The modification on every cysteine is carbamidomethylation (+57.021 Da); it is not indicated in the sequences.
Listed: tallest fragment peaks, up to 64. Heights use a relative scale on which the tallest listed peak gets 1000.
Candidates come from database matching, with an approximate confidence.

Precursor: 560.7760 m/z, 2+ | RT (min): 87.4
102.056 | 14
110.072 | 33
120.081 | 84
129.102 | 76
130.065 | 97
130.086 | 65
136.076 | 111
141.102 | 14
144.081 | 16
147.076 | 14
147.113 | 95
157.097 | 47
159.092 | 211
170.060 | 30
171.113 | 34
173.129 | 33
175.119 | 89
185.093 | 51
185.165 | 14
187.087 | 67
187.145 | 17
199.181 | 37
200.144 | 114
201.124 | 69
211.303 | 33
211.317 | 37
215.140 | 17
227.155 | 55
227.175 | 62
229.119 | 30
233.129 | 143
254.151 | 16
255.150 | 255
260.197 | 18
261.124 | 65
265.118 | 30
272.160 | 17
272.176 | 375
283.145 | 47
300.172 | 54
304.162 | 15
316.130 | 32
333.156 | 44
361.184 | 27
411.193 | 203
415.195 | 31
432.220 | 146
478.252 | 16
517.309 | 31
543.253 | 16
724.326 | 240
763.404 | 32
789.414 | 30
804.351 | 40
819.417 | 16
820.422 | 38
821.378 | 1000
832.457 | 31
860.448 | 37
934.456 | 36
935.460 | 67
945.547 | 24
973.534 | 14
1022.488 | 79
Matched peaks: y_1 (175.119); y_2 (304.162); y_3 (361.184); y_4 (432.220); y_6 (724.326); y_7 (821.378); y_7^2 (411.193); y_8 (934.456); b_2 (300.172); y_4-NH3 (415.195); y_5-H2O (543.253); y_7-NH3 (804.351); a_2 (272.176); int(PY-CO) (233.129); int(PY) (261.124); imm E (102.056); imm Y (136.076); imm W (159.092)
Likeliest peptide: WLPYEAGQ[Deamidated]R [99%]
Elemental formula: C52H73N13O15
Error: +2.3 ppm
Share of listed intensity explained: 57%
Bond coverage: 7 of 8
From protein: Desmoplakin (DSP, P15924)
Protein positions: 2717-2725
Neutral mass: 1119.537 Da
Residues whose order the peaks leave open: Y4-E5

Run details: Sample source (organism): Homo sapiens. The sample: material: stimulated saliva; extract: LysC and trypsin digest; method: nano-LC C18 reversed phase, Q Exactive HF, top12 DDA HCD. The peptides come from proteins digested with trypsin. Acquired with HCD fragmentation.